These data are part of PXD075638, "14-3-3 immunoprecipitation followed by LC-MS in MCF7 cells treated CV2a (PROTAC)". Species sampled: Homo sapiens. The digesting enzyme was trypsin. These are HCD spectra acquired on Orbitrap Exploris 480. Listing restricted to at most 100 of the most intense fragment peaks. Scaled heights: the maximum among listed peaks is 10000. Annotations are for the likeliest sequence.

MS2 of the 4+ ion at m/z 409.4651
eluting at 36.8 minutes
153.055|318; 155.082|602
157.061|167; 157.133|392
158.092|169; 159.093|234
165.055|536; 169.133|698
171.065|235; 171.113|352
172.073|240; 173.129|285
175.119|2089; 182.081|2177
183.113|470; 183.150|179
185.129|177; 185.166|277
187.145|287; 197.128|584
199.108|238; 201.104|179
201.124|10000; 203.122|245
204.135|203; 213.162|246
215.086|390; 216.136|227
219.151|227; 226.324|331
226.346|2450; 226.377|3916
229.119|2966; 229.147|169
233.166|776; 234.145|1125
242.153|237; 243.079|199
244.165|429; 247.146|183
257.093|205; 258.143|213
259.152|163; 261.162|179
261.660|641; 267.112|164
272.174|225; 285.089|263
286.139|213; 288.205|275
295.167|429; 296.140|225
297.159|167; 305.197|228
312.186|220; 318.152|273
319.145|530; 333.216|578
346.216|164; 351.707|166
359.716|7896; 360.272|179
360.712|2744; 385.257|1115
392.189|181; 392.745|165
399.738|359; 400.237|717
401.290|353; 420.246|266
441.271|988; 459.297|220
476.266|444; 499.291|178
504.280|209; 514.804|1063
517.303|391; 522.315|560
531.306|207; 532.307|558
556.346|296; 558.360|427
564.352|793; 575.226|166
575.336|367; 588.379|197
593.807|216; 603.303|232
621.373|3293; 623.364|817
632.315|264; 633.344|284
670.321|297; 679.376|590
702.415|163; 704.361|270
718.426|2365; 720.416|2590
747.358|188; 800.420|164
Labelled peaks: y2 = 234.145, y3 = 333.216, b3 = 319.145, y5 = 517.303, y4 = 420.246, y6 = 632.315, b2 = 172.073, y2-H2O = 216.136, y11-NH3 2+ = 593.807, y7 = 747.358, y5-H2O = 499.291, y5 2+ = 259.152
ID: NGFIQSLKDDPSVSK
Posterior probability: 0.90
Intensity explained: 6% | Bonds covered: 8 of 14 | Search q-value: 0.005 | From protein: Immunoglobulin G-binding protein A (spa, P38507) | Taxon: Staphylococcus aureus | Neutral mass: 1633.831 Da | Order not fixed by the main ion series: N1-G2, I4-K8, S14-K15
Apparently also in the isolation window: VPGYLLR, 2+, precursor 409.25. Ions: y1 = 175.119, b2 = 197.128, y2 = 288.205, y3 = 401.290, y4 = 564.352, y5 = 621.373, y6 = 718.426